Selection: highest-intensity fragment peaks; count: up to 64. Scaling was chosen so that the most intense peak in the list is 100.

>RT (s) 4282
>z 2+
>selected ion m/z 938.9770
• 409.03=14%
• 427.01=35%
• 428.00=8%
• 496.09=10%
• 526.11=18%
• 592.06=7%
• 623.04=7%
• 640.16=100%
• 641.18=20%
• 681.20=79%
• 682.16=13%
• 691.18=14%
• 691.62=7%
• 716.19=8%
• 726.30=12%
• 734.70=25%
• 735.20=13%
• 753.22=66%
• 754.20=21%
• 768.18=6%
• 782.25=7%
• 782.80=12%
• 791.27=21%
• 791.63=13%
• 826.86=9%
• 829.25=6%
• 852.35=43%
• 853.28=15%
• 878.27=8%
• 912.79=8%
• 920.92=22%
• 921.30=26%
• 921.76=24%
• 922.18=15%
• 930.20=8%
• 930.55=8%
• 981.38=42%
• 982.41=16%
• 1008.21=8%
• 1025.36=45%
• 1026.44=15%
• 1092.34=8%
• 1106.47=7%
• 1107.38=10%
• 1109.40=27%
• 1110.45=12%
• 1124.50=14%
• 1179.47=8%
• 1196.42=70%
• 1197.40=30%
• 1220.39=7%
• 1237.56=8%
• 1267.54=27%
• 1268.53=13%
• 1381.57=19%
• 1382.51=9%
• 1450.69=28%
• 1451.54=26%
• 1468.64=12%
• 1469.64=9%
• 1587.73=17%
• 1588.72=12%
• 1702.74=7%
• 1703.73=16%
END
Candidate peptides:
1. (pyro)-QLALSNASQEVINVHDR: 0.99
PTMs: cyclisation to pyroglutamate on the N-terminus; Molecular formula: C79H129N25O28; Error: -2.4 ppm; Intensity explained: 81%; Backbone bonds with an ion: 15 of 16; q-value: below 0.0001; Measured neutral mass: 1875.939 Da
Fragment annotation: 427.01 (y3); 526.11 (y4); 640.16 (y5); 753.22 (y6); 852.35 (y7); 981.38 (y8); 1109.40 (y9); 1196.42 (y10); 1267.54 (y11); 1381.57 (y12); 691.18 (y12^2+); 1468.64 (y13); 734.70 (y13^2+); 791.27 (y14^2+); 826.86 (y15^2+); 496.09 (b5); 681.20 (b7); 768.18 (b8); 1025.36 (b10); 1124.50 (b11); 1237.56 (b12); 1450.69 (b14); 1587.73 (b15); 1702.74 (b16); 623.04 (y5-NH3); 1092.34 (y9-NH3); 1179.47 (y10-NH3); 782.25 (y14-H2O^2+); 592.06 (b6-H2O); 878.27 (b9-H2O); 1106.47 (b11-H2O); 1107.38 (b11-NH3); 1220.39 (b12-NH3); 409.03 (b4 or y3-H2O); 428.00 (y3 M+1); 641.18 (y5 M+1); 682.16 (b7 M+1); 754.20 (y6 M+1); 853.28 (y7 M+1); 982.41 (y8 M+1); 1026.44 (b10 M+1); 1110.45 (y9 M+1); 1197.40 (y10 M+1); 1268.53 (y11 M+1); 1382.51 (y12 M+1); 1469.64 (y13 M+1); 1588.72 (b15 M+1)

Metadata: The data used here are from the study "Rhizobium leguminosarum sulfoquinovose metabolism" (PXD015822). Derived from Rhizobium cf. leguminosarum. Sample details: material: whole cell lysate; treatment: sulfoquinovose. Protease for the digest: trypsin. MS2 spectra: CID, acquired on LTQ Orbitrap Elite. MS2 resolution: low (0.5 m/z tolerance).